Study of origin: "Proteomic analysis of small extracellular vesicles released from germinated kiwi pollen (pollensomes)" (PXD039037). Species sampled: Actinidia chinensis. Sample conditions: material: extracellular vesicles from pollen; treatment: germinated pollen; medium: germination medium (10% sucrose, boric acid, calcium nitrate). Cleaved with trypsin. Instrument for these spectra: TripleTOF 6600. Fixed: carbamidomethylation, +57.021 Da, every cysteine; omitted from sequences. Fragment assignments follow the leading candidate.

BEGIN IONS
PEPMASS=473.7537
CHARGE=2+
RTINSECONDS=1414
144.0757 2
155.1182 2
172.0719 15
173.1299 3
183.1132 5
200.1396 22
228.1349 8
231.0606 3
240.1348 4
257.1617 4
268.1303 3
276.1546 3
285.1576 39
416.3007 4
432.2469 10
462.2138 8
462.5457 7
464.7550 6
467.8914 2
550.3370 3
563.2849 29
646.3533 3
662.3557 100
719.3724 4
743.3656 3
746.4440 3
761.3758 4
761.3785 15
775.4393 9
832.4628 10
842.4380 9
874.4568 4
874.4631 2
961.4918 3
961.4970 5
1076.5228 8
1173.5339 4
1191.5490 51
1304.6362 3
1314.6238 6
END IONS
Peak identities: 276.1546 (y2 +EK); 432.2469 (y4 +GV); 563.2849 (y5 +M); 662.3557 (y6 +V); 775.4393 (y7 +I); 832.4628 (y8 +G); 172.0719 (b2 +NG); 285.1576 (b3 +I); 268.1303 (b3-NH3); 144.0757 (a2); 257.1617 (a3); 464.7550 (parent-H2O++)
Possible sequences: {"NGIVMGVEK": "99%"}
Mods: none | Chemical formula: C40H71N11O13S | Monoisotopic mass: 945.4954 Da | Intensity explained: 54% | Backbone bonds with an ion: 6 of 8 | Protein: Proteasome subunit alpha type (CEY00_Acc32362, A0A2R6P7Z3) | Position in protein: 44-52 | Protein's organism: Actinidia chinensis | Observed mass: 945.493 Da | Stretches of unproven order: G6-V7, E8-K9